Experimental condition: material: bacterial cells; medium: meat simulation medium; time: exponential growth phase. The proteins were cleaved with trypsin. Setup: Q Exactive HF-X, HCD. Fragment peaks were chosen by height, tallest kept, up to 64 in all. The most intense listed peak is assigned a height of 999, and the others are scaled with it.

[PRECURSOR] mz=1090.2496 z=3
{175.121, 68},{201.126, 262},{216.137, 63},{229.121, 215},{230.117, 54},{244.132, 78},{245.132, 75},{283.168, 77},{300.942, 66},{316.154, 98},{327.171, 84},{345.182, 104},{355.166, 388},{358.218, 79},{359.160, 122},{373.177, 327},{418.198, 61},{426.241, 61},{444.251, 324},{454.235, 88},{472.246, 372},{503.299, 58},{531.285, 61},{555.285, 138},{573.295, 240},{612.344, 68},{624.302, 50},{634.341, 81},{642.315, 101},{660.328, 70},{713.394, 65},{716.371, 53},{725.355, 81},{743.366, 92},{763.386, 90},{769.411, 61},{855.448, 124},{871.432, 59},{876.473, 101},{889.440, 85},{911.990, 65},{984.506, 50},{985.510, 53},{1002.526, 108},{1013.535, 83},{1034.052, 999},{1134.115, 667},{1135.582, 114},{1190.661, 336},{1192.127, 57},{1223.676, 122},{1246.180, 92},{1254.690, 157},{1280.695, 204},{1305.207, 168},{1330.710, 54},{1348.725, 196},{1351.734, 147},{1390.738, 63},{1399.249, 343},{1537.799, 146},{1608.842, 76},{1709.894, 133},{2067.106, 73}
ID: DLSGVTSTQISLPFITAGEAGPLHLEMNLTR
Confidence in the match: 0.99
Mods: none
Chemical formula: C143H234N38O47S
Matched intensity: 90%
Cleavages seen: 23 of 30
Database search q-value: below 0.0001
Order not fixed by the main ion series: D1-L2, S11-L12, P13-F14, G18-E19, P22-L23, N28-T30
Assignments:
{175.121, 68} (y1),{201.126, 262} (a2),{216.137, 63} (n/a),{229.121, 215} (b2),{230.117, 54} (int(TQ)),{244.132, 78} (int(SGV)),{245.132, 75} (int(PF)),{283.168, 77} (n/a),{300.942, 66} (n/a),{316.154, 98} (b3),{327.171, 84} (n/a),{345.182, 104} (a4),{355.166, 388} (b4-18),{358.218, 79} (int(LPF)),{359.160, 122} (int(TAGE)),{373.177, 327} (b4),{418.198, 61} (int(TSTQ)),{426.241, 61} (n/a),{444.251, 324} (a5),{454.235, 88} (b5-18),{472.246, 372} (b5),{503.299, 58} (y4),{531.285, 61} (n/a),{555.285, 138} (b6-18),{573.295, 240} (b6),{612.344, 68} (y10(2+)),{624.302, 50} (n/a),{634.341, 81} (y5),{642.315, 101} (b7-18),{660.328, 70} (b7),{713.394, 65} (n/a),{716.371, 53} (n/a),{725.355, 81} (n/a),{743.366, 92} (b8-18),{763.386, 90} (y6),{769.411, 61} (y14(2+)),{855.448, 124} (y16(2+)),{871.432, 59} (b9-18),{876.473, 101} (y7),{889.440, 85} (b9),{911.990, 65} (y17(2+)),{984.506, 50} (b10-18),{985.510, 53} (b10-18+i),{1002.526, 108} (b10),{1013.535, 83} (y8),{1034.052, 999} (y19(2+)),{1134.115, 667} (y21(2+)),{1135.582, 114} (n/a),{1190.661, 336} (y22(2+)),{1192.127, 57} (n/a),{1223.676, 122} (y10),{1246.180, 92} (y23-17(2+)),{1254.690, 157} (y23(2+)),{1280.695, 204} (y11),{1305.207, 168} (y24(2+)),{1330.710, 54} (n/a),{1348.725, 196} (y25(2+)),{1351.734, 147} (y12),{1390.738, 63} (y26-17(2+)),{1399.249, 343} (y26(2+)),{1537.799, 146} (y14),{1608.842, 76} (y15),{1709.894, 133} (y16),{2067.106, 73} (y19)